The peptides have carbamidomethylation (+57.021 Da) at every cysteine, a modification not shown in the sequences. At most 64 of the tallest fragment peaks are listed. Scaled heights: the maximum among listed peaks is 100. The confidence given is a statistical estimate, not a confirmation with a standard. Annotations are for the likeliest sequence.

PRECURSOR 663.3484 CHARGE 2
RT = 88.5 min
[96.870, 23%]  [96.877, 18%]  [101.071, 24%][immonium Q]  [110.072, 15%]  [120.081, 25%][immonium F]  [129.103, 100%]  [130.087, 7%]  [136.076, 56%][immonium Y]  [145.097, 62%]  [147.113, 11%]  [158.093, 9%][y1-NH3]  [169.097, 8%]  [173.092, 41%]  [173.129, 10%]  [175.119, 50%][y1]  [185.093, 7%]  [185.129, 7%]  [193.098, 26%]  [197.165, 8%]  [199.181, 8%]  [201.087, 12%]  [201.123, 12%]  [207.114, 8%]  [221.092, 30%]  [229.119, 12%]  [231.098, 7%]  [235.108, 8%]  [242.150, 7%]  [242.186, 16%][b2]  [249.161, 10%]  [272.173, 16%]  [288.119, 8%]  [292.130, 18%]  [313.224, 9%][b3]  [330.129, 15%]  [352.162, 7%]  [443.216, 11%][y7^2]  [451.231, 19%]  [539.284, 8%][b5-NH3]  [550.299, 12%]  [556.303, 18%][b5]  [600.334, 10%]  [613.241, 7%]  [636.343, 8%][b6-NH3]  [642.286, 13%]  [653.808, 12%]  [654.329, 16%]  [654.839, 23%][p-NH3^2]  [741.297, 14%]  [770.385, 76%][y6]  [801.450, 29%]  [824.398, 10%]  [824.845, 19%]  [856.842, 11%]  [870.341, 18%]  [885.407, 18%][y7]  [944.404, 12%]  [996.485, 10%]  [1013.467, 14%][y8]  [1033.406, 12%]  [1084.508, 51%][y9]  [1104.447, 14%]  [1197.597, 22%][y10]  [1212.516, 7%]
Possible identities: {"KLAQDPTFYSR": "99%"}
Share of listed intensity explained: 36%
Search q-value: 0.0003
Observed mass: 1324.682 Da

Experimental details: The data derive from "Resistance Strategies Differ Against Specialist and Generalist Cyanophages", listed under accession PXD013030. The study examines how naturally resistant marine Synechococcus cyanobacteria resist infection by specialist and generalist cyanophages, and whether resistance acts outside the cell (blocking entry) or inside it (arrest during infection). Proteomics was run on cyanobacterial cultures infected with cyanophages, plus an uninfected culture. Recorded for this sample: organism: Synechococcus; treatment: cyanophage infection. The digestion used trypsin. Instrument and fragmentation method: Q Exactive, HCD.